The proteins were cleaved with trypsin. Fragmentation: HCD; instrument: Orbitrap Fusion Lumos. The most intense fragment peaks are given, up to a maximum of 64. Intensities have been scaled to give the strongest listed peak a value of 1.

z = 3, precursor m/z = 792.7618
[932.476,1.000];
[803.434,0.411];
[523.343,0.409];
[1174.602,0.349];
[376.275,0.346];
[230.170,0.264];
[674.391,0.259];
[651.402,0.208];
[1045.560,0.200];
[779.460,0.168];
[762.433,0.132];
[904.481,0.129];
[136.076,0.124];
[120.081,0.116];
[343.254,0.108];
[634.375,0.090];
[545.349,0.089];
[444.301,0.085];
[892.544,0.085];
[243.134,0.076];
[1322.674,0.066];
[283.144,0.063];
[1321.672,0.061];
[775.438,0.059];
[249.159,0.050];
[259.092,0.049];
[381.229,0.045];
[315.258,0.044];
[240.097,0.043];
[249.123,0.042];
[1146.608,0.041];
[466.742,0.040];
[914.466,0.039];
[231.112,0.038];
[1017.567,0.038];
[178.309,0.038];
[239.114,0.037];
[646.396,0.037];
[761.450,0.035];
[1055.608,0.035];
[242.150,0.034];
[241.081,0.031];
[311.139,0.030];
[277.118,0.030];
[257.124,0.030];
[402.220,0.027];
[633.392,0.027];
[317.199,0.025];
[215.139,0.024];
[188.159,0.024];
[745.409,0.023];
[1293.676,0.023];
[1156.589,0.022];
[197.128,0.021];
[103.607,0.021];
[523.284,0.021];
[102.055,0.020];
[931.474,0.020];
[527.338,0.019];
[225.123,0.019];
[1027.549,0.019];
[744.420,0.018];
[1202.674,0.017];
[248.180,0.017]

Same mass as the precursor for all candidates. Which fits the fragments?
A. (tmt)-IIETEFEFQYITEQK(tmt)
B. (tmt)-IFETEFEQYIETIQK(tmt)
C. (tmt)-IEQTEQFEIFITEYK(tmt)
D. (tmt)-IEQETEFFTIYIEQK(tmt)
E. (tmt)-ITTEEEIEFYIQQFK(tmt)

Option E. Number of matched b and y ions: 2 for A, 2 for B, 2 for C, 2 for D and 16 for E.

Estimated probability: 0.99
Peaks accounted for:
m/z 932.48: b6
m/z 803.43: b5
m/z 523.34: y2
m/z 1174.60: b8
m/z 376.28: y1
m/z 230.17: cleaved tag
m/z 674.39: b4
m/z 651.40: y3
m/z 1045.56: b7
m/z 779.46: y4
m/z 762.43: y4-NH3
m/z 904.48: a6
m/z 136.08: imm. Y
m/z 120.08: imm. F
m/z 343.25: b1
m/z 634.38: y3-NH3
m/z 545.35: b3
m/z 444.30: b2
m/z 892.54: y5
m/z 243.13: internal EI
m/z 1322.67: b9 13C
m/z 283.14: internal FY-CO
m/z 1321.67: b9
m/z 775.44: a5
m/z 259.09: internal EE
m/z 315.26: a1
m/z 249.12: internal EF-CO
m/z 1146.61: a8
m/z 914.47: b6-H2O
m/z 1017.57: a7
m/z 646.40: a4
m/z 761.45: y4-H2O
m/z 1055.61: y6
m/z 242.15: internal IQ
m/z 241.08: internal EE-H2O
m/z 311.14: internal FY
m/z 277.12: internal EF
m/z 257.12: internal QQ
m/z 633.39: y3-H2O
m/z 215.14: internal EI-CO
m/z 1293.68: a9
m/z 1156.59: b8-H2O
m/z 102.06: imm. E
m/z 527.34: b3-H2O
m/z 225.12: internal EI-H2O
m/z 1027.55: b7-H2O
m/z 1202.67: y7